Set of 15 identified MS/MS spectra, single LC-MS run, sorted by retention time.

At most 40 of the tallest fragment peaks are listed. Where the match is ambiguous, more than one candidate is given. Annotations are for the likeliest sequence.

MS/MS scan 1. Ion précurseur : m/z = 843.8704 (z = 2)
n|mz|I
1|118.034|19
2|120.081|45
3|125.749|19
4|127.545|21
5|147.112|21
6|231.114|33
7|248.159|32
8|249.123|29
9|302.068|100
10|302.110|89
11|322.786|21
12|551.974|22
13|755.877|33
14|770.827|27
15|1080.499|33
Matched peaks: 147.112 y1, 248.159 y2, 1080.499 y9, 249.123 b2, 231.114 b2-H2O, 120.081 imm F
Candidate: FTEDNSEEEETKTK, 0.90
Bonds covered: 4 of 13
Residues the ladder does not order: F1-T2, E3-N5, S6-K12

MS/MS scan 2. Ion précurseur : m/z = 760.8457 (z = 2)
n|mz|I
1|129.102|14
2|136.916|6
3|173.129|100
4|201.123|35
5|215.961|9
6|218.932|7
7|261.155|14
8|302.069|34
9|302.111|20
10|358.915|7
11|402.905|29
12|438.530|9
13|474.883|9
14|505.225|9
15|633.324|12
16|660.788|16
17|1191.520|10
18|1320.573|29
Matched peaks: 261.155 y2, 505.225 y4, 633.324 y5, 1191.520 y9, 1320.573 y10, 660.788 y10++, 201.123 b2, 129.102 y1-H2O, 173.129 a2
Candidate: TVEDEQWKDENK, 0.90
Bonds covered: 5 of 11
Residues the ladder does not order: T1-V2, D4-W7, D9-E10, N11-K12

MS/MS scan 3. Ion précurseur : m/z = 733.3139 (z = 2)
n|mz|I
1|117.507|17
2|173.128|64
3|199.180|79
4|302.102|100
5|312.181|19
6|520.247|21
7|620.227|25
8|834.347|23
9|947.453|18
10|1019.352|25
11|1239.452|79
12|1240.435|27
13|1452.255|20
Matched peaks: 312.181 y2, 1019.352 y7, 1239.452 y9, 620.227 y9++, 199.180 a2
Candidate: LIGYC(cam)C(cam)EEEHR, 0.90
Bonds covered: 3 of 10
Residues the ladder does not order: G3-Y4, C5-E9, H10-R11

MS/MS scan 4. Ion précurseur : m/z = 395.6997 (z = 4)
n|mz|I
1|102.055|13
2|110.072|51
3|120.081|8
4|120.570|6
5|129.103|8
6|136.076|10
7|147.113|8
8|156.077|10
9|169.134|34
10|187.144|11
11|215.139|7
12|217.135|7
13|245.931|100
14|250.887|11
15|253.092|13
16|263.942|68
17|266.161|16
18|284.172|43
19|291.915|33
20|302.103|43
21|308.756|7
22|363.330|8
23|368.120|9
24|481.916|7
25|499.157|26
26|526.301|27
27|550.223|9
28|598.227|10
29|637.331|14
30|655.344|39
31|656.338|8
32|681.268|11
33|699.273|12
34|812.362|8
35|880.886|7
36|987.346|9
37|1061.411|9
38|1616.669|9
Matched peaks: 147.113 y1, 284.172 y2, 526.301 y4, 655.344 y5, 812.362 b7, 129.103 y1-H2O, 266.161 y2-H2O, 637.331 y5-H2O, 217.135 a2, 368.120 internal DHD, 102.055 imm E, 110.072 imm H
Candidate: LMDHDVTLEEIHK, 0.90
Bonds covered: 5 of 12
Residues the ladder does not order: L1-T7, E10-I11

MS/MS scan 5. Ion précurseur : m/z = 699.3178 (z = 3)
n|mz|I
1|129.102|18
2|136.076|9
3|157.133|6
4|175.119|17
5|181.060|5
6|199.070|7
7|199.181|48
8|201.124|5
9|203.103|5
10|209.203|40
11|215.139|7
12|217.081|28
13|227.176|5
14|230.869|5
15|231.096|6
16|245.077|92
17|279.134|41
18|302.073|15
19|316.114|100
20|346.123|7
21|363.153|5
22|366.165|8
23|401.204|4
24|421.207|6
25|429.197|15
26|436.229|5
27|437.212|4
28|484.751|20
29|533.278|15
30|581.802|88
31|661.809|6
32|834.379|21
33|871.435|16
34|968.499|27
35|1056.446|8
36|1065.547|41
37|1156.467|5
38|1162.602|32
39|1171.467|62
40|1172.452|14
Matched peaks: 175.119 y1, 871.435 y7, 436.229 y7++, 968.499 y8, 484.751 y8++, 1065.547 y9, 533.278 y9++, 1162.602 y10, 581.802 y10++, 661.809 y11++, 834.379 y14++, 245.077 b2, 316.114 b3, 429.197 b4, 217.081 a2, 401.204 a4, 203.103 internal TE-CO, 215.139 internal IT, 231.096 internal TE, 346.123 internal TED, 421.207 internal PPPE
Candidate: DEAITEDC(cam)PPPPEFHSVR, 0.99
Bonds covered: 9 of 17
Protein: Protein REGULATOR OF FATTY ACID COMPOSITION 3, chloroplastic (RFC3, Q948R9)
Residues the ladder does not order: D1-E2, T5-D7, P12-V17

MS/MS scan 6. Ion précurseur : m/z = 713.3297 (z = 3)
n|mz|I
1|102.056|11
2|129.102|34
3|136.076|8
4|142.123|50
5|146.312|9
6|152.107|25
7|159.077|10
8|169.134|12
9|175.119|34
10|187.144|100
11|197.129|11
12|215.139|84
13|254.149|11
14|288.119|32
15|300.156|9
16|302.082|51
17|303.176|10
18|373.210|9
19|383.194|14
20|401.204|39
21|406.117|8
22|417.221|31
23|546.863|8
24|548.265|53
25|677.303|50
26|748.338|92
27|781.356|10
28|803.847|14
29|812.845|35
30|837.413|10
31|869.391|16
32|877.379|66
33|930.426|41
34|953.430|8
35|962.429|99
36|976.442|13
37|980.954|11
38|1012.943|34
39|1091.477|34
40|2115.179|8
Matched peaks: 175.119 y1, 303.176 y2, 417.221 y3, 548.265 y4, 677.303 y5, 748.338 y6, 877.379 y7, 976.442 y8, 1091.477 y9, 812.845 y13++, 869.391 y14++, 962.429 y16++, 1012.943 y17++, 215.139 b2, 401.204 b4, 803.847 y13-H2O++, 930.426 y16-CH4SO++, 953.430 y16-H2O++, 980.954 y17-CH4SO++, 197.129 b2-H2O, 254.149 b3-H2O, 383.194 b4-H2O, 187.144 a2, 373.210 a4, 159.077 internal TG, 288.119 internal TGE, 300.156 internal GEI, 102.056 imm E
Candidate: LTGEIEEM(ox)KDVEAEMNQR, 0.99
Bonds covered: 13 of 17
Residues the ladder does not order: G3-E4, E6-K9

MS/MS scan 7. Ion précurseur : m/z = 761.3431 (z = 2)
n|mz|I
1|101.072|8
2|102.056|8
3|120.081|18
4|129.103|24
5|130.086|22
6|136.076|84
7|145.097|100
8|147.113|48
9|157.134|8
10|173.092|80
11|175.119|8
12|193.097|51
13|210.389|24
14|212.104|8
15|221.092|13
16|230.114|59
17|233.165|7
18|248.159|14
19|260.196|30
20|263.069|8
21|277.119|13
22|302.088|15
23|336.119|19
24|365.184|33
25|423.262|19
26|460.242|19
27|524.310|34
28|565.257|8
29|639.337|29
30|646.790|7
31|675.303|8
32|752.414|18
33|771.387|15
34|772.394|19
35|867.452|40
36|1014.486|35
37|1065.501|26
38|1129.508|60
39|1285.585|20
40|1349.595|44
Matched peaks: 147.113 y1, 260.196 y2, 423.262 y3, 524.310 y4, 639.337 y5, 752.414 y6, 867.452 y7, 1014.486 y8, 1129.508 y9, 565.257 y9++, 646.790 y10++, 1349.595 y11, 675.303 y11++, 173.092 b2, 230.114 b3, 129.103 y1-H2O, 130.086 y1-NH3, 212.104 b3-H2O, 145.097 a2, 193.097 internal GY-CO, 221.092 internal GY, 263.069 internal DM(ox), 336.119 internal GYD, 136.076 imm Y
Candidate: TAGYDM(ox)DLDTYIK, 0.99
Bonds covered: 11 of 12
Residues the ladder does not order: T1-A2

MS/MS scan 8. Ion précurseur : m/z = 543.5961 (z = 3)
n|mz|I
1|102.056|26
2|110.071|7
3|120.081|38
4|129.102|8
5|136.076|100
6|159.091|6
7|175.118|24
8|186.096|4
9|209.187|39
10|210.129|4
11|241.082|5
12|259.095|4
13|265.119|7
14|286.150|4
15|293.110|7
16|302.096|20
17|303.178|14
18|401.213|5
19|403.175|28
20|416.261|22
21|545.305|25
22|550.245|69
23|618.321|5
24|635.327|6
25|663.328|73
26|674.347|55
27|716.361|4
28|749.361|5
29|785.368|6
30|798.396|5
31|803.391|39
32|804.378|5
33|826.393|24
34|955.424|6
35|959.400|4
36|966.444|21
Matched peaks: 175.118 y1, 303.178 y2, 416.261 y3, 545.305 y4, 674.347 y5, 803.391 y6, 966.444 y7, 403.175 b3, 550.245 b4, 663.328 b5, 826.393 b6, 955.424 b7, 286.150 y2-NH3, 798.396 a6, 241.082 internal EE-H2O, 259.095 internal EE, 102.056 imm E, 120.081 imm F, 136.076 imm Y
Candidate: RMDFIYEEELQR, 0.99
Bonds covered: 9 of 11
Residues the ladder does not order: R1-D3

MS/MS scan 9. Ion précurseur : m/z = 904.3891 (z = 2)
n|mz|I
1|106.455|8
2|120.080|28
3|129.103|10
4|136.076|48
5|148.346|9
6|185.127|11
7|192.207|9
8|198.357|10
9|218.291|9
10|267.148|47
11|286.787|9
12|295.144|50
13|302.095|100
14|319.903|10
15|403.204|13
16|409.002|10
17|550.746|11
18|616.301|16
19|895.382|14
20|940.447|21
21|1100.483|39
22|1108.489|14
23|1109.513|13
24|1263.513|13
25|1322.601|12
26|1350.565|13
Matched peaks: 403.204 y3, 940.447 y8, 1100.483 y9, 550.746 y9++, 1350.565 y11, 295.144 b2, 267.148 a2, 895.382 prec-H2O++, 120.080 imm F, 136.076 imm Y
Candidate: FFYSYC(cam)SSSYLNNR, 0.90
Bonds covered: 5 of 13
Protein: Acetyl-coenzyme A carboxylase carboxyl transferase subunit beta, chloroplastic (accD, P56765)
Residues the ladder does not order: S4-Y5, S7-L11, N12-R14

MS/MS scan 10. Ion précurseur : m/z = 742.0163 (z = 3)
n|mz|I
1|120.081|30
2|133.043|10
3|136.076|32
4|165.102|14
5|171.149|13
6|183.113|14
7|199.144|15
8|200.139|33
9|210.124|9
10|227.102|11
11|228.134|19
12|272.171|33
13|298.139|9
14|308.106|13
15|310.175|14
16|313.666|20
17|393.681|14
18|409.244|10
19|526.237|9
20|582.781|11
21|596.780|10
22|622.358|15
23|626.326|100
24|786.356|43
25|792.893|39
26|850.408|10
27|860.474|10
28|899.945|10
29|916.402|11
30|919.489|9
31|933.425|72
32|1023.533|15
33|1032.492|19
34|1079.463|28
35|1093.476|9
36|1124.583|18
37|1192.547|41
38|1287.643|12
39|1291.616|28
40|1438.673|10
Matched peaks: 272.171 y2, 626.326 y5, 313.666 y5++, 786.356 y6, 393.681 y6++, 933.425 y7, 1032.492 y8, 916.402 b8, 1079.463 b9, 1192.547 b10, 596.780 b10++, 1291.616 b11, 1438.673 b12, 227.102 internal EP, 308.106 internal FC(cam), 120.081 imm F, 133.043 imm C(cam), 136.076 imm Y
Candidate: VSDDVRDEYLVFC(cam)PQEPR, 0.90
Bonds covered: 7 of 17
Residues the ladder does not order: V1-E8, P14-E16, P17-R18
Probably co-isolated: QVVVVDPEAYTYDEEVIKK [z=3] - 228.134 b2, 860.474 y7, 1023.533 y8, 1124.583 y9, 1287.643 y10

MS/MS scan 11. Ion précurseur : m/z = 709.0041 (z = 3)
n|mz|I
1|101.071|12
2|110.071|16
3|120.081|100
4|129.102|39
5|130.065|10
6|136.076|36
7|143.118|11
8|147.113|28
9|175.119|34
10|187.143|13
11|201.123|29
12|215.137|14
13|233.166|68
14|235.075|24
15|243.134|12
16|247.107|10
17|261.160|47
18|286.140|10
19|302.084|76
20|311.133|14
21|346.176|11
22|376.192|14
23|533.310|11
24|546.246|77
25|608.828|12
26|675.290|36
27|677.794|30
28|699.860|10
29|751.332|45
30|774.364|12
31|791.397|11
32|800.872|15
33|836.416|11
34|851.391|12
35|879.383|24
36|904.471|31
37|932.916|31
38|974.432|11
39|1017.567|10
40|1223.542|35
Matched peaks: 175.119 y1, 533.310 y4, 836.416 y7, 1223.542 y11, 677.794 y12++, 751.332 y13++, 800.872 y14++, 851.391 y15++, 932.916 y16++, 261.160 b2, 233.166 a2, 201.123 internal TV, 120.081 imm F, 136.076 imm Y
Candidate: IFYTVFMGSENSSEETKR, 0.99
Bonds covered: 9 of 17
Protein: Glutamine-dependent NAD(+) synthetase (At1g55090, Q9C723)
Residues the ladder does not order: I1-F2, G8-N11, S12-E14, E15-K17

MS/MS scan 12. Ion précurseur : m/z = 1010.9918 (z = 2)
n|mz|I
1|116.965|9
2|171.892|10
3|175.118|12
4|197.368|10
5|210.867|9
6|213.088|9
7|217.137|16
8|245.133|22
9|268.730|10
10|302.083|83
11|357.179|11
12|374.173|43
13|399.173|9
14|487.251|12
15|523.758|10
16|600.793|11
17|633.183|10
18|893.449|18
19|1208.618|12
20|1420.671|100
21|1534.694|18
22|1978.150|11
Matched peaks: 175.118 y1, 893.449 y7, 1420.671 y12, 1534.694 y13, 245.133 b2, 374.173 b3, 487.251 b4, 217.137 a2, 213.088 internal PD
Candidate: LMELNPDSEVYQNLEAR, 0.90
Bonds covered: 6 of 16
Protein: Tetratricopeptide repeat (TPR)-like superfamily protein (At1g56090, A0A1P8AQJ5)
Residues the ladder does not order: L1-M2, P6-V10, Y11-A16

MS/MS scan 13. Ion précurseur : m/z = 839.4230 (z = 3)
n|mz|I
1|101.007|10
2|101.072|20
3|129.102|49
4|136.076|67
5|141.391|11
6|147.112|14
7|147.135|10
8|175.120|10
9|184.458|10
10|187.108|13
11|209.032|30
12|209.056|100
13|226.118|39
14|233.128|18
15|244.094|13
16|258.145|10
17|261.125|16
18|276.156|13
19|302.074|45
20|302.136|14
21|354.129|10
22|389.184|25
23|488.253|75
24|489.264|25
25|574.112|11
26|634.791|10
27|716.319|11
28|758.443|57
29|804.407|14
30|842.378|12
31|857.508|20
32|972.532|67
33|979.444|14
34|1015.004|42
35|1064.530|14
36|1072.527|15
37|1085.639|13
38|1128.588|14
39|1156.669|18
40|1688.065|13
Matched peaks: 147.112 y1, 276.156 y2, 489.264 y4, 758.443 y7, 857.508 y8, 972.532 y9, 1085.639 y10, 1156.669 y11, 1015.004 y18++, 1064.530 y19++, 1128.588 y20++, 261.125 b2, 389.184 b3, 488.253 b4, 716.319 b12++, 129.102 y1-H2O, 258.145 y2-H2O, 233.128 a2, 226.118 internal PQ, 101.072 imm Q, 136.076 imm Y
Candidate: YPQVYTSDDKYAIDVGLVNVEK, 0.99
Bonds covered: 11 of 21
Residues the ladder does not order: Y1-P2, Y5-Y11, G16-V18, N19-V20

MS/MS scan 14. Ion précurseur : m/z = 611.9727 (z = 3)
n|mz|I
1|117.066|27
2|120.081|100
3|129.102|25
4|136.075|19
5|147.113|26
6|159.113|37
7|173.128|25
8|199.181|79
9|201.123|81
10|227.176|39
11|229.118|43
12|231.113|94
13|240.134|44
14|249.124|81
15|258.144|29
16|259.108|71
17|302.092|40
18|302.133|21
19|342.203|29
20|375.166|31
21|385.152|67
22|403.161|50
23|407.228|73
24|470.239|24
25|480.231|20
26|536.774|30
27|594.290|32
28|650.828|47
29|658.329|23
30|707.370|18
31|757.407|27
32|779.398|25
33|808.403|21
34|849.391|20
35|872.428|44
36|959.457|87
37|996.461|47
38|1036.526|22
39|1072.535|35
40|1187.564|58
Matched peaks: 147.113 y1, 407.228 y3, 658.329 y5, 757.407 y6, 872.428 y7, 959.457 y8, 480.231 y8++, 1072.535 y9, 536.774 y9++, 1187.564 y10, 594.290 y10++, 650.828 y11++, 707.370 y12++, 779.398 y14++, 129.102 y1-H2O, 259.108 b2-H2O, 403.161 b4-H2O, 249.124 a2, 173.128 internal SL-CO, 199.181 internal LL-CO, 201.123 internal SL, 227.176 internal LL, 229.118 internal LD, 240.134 internal GSL-H2O, 258.144 internal GSL, 302.133 internal SDV, 342.203 internal LLD, 120.081 imm F, 136.075 imm Y
Candidate: EFGSLLDLSDVNHPYK, 0.99
Bonds covered: 11 of 15
Protein: Bifunctional TH2 protein, mitochondrial (TH2, F4KFT7)
Residues the ladder does not order: E1-F2, G3-S4, N12-H13, P14-Y15

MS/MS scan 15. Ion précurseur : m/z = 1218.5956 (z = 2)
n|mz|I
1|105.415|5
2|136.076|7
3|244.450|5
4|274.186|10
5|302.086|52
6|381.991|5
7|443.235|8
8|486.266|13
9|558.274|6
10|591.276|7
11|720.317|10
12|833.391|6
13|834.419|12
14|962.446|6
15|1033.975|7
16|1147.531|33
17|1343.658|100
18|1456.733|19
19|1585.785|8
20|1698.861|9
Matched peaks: 274.186 y2, 486.266 y4, 834.419 y7, 1147.531 y10, 1343.658 y12, 1456.733 y13, 1585.785 y14, 1698.861 y15, 591.276 b6-H2O, 720.317 b7-H2O, 833.391 b8-H2O, 962.446 b9-H2O, 136.076 imm Y
Candidate: SYATSVEIELPVPTDAYNPDVR, 0.90
Bonds covered: 8 of 21
Residues the ladder does not order: S1-E7, P11-V12, P13-D15, A16-N18, P19-D20, V21-R22

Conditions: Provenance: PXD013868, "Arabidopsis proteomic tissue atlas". In terms of species, the sample is from Arabidopsis thaliana. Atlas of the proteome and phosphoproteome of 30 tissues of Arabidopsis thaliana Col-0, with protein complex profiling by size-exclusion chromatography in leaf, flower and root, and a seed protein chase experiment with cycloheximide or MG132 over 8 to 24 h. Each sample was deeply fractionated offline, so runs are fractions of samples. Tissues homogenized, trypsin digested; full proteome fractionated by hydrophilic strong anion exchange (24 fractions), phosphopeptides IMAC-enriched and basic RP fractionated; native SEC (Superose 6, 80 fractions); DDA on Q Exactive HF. Sample conditions: strain: Columbia-0; genotype: wild type. The peptides come from proteins digested with trypsin. MS2 spectra: HCD, acquired on Q Exactive HF.